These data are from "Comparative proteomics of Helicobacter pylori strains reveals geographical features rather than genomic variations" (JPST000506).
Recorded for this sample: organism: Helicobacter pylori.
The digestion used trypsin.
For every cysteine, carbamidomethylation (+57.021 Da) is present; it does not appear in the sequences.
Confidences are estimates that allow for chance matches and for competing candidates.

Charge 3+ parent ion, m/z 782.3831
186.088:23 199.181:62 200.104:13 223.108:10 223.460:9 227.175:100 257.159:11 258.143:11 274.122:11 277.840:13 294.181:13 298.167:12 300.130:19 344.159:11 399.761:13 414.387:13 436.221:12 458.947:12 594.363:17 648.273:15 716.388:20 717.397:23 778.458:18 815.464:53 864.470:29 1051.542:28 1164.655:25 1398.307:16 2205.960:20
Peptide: ILICGNGGSASDAQHFAAELTGR
Estimated probability: 60%
Competing matches: -
Observed mass: 2344.127 Da
Peak assignments: 227.18 is b2; 199.18 is a2; 864.47 is y8; 717.40 is y7